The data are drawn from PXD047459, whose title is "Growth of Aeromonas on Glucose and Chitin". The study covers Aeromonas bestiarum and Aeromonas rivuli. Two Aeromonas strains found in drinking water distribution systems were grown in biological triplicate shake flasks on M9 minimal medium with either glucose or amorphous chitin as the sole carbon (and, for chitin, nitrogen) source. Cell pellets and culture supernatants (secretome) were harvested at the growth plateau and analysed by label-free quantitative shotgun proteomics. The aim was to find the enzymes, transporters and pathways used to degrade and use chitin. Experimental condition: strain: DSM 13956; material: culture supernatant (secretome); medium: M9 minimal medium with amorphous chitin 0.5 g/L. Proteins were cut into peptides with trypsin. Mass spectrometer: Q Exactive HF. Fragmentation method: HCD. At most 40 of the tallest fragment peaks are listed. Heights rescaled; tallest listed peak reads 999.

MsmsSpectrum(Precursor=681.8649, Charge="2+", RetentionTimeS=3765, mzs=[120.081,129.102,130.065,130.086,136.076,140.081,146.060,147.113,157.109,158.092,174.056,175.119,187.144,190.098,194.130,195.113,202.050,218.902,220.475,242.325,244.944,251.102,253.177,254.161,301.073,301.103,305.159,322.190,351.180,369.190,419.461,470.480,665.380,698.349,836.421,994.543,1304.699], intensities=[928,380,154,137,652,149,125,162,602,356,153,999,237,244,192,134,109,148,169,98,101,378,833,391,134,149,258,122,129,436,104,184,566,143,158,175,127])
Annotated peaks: [(175.119, "y1 +R"), (322.190, "y2 +F"), (665.380, "y5 +MVI"), (994.543, "y8 +LTD"), (254.161, "b2 +RP"), (369.190, "b3 +D"), (698.349, "b6 +LTD"), (157.109, "y1-H2O"), (158.092, "y1-NH3"), (305.159, "y2-NH3"), (351.180, "b3-H2O"), (120.081, "F immonium")]
Leading candidate: RPDLTDMVIFR
Reliability: confident, 99%
Mods: none; Calculated mass: 1361.7126 Da; Mass error: +2.0 ppm; Bonds covered: 5 of 10; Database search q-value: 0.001; Neutral mass: 1361.715 Da; Order taken from the database: R1-P2, L4-D6, M7-I9